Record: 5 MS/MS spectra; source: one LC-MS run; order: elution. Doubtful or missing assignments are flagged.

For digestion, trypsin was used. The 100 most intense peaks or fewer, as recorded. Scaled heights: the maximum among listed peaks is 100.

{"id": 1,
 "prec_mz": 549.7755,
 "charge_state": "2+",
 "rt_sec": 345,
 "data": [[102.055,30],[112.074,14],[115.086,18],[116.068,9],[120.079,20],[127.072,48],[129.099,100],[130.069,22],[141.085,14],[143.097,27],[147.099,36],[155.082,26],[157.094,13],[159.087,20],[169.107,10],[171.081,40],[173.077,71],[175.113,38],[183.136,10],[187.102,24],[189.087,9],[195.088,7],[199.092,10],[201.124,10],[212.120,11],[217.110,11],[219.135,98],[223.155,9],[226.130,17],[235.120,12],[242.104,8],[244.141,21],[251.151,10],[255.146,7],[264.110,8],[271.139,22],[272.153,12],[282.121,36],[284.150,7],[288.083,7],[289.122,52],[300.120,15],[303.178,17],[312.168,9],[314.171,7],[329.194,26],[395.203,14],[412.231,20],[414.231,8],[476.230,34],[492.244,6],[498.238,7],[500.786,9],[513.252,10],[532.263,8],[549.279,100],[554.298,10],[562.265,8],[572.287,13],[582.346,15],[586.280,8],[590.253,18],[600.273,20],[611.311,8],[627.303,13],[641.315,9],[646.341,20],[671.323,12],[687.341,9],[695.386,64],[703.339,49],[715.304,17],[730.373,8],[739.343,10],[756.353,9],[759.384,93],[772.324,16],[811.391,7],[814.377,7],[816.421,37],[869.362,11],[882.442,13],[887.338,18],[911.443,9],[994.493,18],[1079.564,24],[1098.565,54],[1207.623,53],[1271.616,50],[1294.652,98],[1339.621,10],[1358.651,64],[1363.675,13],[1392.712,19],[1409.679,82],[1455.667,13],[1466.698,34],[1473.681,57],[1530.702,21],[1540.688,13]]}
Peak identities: y3 (303.178); y6 (590.253); y7 (703.339); y8 (816.421); b3 (282.121); b4 (395.203); b3-H2O (264.110)
Match: SGHLLDGDGAR as its M+1 isotope - 60%

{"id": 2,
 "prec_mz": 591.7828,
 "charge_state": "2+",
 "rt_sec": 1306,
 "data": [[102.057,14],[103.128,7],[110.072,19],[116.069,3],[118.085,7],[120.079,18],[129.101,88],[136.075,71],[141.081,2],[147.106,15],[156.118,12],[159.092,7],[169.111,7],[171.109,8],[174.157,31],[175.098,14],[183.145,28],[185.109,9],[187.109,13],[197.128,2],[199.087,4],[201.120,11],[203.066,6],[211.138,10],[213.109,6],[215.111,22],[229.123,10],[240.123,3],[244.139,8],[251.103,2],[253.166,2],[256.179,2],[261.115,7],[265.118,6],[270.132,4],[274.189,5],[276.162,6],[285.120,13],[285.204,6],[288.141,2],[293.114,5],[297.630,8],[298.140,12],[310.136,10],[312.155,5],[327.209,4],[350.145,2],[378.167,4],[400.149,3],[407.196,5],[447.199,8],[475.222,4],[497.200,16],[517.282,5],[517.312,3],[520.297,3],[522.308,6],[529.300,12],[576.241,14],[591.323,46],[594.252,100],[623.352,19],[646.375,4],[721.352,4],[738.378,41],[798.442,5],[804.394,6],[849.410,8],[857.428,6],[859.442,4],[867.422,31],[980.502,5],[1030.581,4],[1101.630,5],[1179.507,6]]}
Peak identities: y2 (276.162); y4 (522.308); y5 (623.352); y6 (738.378); y7 (867.422); y8 (980.502); b2 (203.066); y6-NH3 (721.352); y7-H2O (849.410); b3-H2O (298.140); immonium F (120.079)
Match: DSLEN[Deamidated]TFVTR - 99%

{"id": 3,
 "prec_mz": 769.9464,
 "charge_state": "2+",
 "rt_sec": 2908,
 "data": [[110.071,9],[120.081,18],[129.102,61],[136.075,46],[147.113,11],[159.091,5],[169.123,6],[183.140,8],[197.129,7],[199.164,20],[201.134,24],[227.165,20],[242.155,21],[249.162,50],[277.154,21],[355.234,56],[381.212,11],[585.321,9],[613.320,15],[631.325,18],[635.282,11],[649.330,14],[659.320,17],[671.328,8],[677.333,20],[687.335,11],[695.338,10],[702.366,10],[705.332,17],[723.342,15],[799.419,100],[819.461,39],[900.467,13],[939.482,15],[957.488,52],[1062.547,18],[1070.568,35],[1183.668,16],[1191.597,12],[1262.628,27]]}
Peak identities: y1 (147.113); y6 (702.366); y7 (799.419); y8 (900.467); y9 (957.488); y10 (1070.568); b3 (355.234); y1-H2O (129.102); y9-H2O (939.482)
Match: ILQILGTPPEDTLK as its M+1 isotope - 99%

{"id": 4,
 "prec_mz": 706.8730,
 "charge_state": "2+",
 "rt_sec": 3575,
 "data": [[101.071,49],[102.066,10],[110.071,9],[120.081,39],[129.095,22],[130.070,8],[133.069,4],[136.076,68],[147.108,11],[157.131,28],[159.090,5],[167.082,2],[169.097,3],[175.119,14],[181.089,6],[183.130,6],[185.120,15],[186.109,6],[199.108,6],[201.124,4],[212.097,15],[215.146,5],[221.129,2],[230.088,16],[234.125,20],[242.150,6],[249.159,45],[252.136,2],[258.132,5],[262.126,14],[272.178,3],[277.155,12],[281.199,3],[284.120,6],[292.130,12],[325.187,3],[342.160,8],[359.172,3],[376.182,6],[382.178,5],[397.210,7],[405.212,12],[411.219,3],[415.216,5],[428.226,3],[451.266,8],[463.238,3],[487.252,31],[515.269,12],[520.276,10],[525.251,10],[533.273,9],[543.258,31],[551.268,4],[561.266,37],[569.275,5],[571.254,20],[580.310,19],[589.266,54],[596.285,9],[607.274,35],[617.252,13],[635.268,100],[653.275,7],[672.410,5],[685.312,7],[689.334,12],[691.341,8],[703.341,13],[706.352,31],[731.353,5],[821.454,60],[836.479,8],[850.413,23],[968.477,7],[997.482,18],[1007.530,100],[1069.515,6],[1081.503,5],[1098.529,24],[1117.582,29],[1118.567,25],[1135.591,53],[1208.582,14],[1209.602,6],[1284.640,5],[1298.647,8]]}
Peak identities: y1 (175.119); y3 (451.266); y4 (580.310); y6 (821.454); y7 (1007.530); y8 (1135.591); y9 (1298.647); b2 (277.155); b3 (405.212); y5-NH3 (691.341); y8-H2O (1117.582); y8-NH3 (1118.567); a2 (249.159); internal QWL (428.226); immonium Q (101.071); immonium Y (136.076); immonium W (159.090)
Match: LYQWLQEYLR as its M+1 isotope - 99%

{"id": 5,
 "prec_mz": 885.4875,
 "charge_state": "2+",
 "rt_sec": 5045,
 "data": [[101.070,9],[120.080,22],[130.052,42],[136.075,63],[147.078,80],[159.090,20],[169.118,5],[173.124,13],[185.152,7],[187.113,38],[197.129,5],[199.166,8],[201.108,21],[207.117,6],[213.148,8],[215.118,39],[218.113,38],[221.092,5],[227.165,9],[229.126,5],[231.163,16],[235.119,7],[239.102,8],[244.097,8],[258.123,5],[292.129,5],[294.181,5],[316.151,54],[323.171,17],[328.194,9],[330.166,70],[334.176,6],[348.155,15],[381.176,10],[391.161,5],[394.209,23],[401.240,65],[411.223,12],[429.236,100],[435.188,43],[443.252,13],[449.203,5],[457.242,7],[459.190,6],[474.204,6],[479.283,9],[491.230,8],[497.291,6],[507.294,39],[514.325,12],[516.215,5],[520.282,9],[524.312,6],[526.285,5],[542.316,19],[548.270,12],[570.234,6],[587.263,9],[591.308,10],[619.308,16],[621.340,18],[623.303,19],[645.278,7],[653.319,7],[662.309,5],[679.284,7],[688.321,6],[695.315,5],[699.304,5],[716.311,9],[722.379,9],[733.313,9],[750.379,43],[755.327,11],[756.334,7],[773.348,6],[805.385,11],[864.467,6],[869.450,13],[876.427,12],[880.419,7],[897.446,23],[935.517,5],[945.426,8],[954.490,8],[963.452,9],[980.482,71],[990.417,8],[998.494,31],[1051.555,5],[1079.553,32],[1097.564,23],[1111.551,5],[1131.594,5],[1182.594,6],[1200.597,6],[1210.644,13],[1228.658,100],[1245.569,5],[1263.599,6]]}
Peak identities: y4 (479.283); y6 (722.379); y10 (1131.594); y11 (1228.658); b3 (330.166); b4 (429.236); b5 (542.316); b8 (864.467); b9 (935.517); y11-H2O (1210.644); b2-H2O (197.129); b4-H2O (411.223); b5-H2O (524.312); a4 (401.240); a5 (514.325); internal TDV (316.151); internal PPQ (323.171); internal NEF (391.161); internal PPQA (394.209); internal PPQAI (507.294); internal PQAINE (653.319); immonium Q (101.070); immonium F (120.080)
Match: ITDVIPPQAINEFTVL - 99%